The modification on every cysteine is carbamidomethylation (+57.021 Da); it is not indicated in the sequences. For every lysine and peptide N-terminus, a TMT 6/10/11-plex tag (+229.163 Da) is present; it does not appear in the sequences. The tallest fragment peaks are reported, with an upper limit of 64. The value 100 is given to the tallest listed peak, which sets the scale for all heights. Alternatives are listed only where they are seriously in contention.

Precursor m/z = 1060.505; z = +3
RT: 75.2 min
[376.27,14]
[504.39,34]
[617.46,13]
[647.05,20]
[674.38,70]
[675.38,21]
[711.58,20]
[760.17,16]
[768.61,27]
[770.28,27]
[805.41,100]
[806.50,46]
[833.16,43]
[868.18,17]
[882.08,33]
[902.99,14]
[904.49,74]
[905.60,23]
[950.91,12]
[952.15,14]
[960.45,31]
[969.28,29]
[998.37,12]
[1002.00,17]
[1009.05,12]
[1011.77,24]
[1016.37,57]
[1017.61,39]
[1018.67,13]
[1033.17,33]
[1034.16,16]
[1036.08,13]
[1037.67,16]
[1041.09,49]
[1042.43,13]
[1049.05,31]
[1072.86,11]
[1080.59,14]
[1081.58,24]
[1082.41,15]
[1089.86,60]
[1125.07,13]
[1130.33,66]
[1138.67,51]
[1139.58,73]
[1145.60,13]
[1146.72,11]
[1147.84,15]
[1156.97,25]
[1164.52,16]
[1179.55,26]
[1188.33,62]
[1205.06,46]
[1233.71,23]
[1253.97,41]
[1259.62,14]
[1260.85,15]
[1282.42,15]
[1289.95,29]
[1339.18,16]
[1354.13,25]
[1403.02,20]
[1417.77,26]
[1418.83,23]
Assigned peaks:
- 376.27: y(1) +K
- 504.39: y(2) +Q
- 617.46: y(3) +I
- 674.38: y(4) +G
- 805.41: y(5) +M
- 904.49: y(6) +V
- 1017.61: y(7) +L
- 1145.60: y(8) +Q
- 1259.62: y(9) +N
- 1417.77: y(11) +GT
- 1156.97: y(18)^2+
- 868.18: b(5)
- 882.08: b(12)^2+
- 1138.67: b(17)^2+
- 1188.33: b(18)^2+ +V
- 1253.97: b(19)^2+ +M
- 770.28: b(5)-H3PO4
- 1164.52: b(8)-H3PO4
- 647.05: b(9)-H3PO4^2+
- 711.58: b(10)-H3PO4^2+
- 1009.05: b(15)-H2O^2+
- 1033.17: b(16)-H3PO4^2+
- 1072.86: b(16)-H2O^2+
- 675.38: y(4) isotope
- 806.50: y(5) isotope
- 905.60: y(6) isotope
- 1018.67: y(7) isotope
- 1146.72: y(8) isotope
- 1418.83: y(11) isotope
Top candidate: LNES[+79.9663]DEQHQENEGTNQLVMGIQK (confidence 99%)
Theoretical neutral mass: 3178.5008 Da | Matched intensity: 49% | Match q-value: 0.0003 | From protein: Transcription initiation factor TFIID subunit 7 (TAF7, Q15545) | Residues: 261-283 | Observed mass: 3178.493 Da

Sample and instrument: The specimen is from Homo sapiens. Conditions of this sample: strain: HEK293T; material: cells; extract: phosphopeptide enrichment (Fe-NTA); fraction: 5. Digested with trypsin. These are CID spectra acquired on Orbitrap Fusion Lumos. Low-resolution MS/MS; allow 0.5 m/z on fragment masses.